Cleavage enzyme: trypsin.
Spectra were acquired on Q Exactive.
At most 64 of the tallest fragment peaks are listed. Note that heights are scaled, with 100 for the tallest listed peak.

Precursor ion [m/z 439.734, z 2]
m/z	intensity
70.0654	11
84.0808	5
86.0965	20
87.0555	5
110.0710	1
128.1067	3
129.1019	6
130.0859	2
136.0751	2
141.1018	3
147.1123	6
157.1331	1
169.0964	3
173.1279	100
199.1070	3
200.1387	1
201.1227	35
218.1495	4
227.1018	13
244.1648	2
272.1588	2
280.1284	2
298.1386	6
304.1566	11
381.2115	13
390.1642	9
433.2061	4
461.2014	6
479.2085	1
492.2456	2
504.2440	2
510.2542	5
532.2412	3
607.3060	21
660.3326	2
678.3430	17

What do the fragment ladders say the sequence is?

In neutral form, the 2+ precursor at m/z 439.734 has a mass of 877.453 Da.

From the C-terminus, the y series, with water plus one proton (19.018) as its origin:
y1 147.1123: +128.0945 = K
y2 218.1495: +71.0372 = A
y3 381.2115: +163.0620 = Y
y4 510.2542: +129.0427 = E
y5 607.3060: +97.0518 = P
y6 678.3430: +71.0370 = A
The whole peptide (MH+) lies 200.12 above the last y ion, matching maybe L/I + S, or T + V; order not shown

b-ion series, N-terminus onward, starting at 1.007 (a proton):
b2 201.1227: +200.1154 = maybe L/I + S, or T + V; order not shown
b3 272.1588: +71.0361 = A

These steps get as far as {200.1154}APEYAK, leaving the gaps open.

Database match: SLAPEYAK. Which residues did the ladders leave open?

SL weighs 200.116, for the gap of 200.1154.
Its calculated mass is 877.455 Da, and the precursor gives 877.453.

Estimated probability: 99%
Matched peaks: 147.1123 -> y1 +K, 218.1495 -> y2 +A, 381.2115 -> y3 +Y, 510.2542 -> y4 +E, 607.3060 -> y5 +P, 304.1566 -> y5^2, 678.3430 -> y6 +A, 201.1227 -> b2 +SL, 272.1588 -> b3 +A, 129.1019 -> y1-H2O, 130.0859 -> y1-NH3, 200.1387 -> y2-H2O, 492.2456 -> y4-H2O, 660.3326 -> y6-H2O, 173.1279 -> a2, 244.1648 -> a3, 141.1018 -> internal AP-CO, 169.0964 -> internal AP, 199.1070 -> internal PE-CO, 227.1018 -> internal PE, 280.1284 -> internal APE-H2O, 298.1386 -> internal APE, 390.1642 -> internal PEY, 461.2014 -> internal APEY, 70.0654 -> immonium P, 84.0808 -> immonium K-NH3, 86.0965 -> immonium L/I, 136.0751 -> immonium Y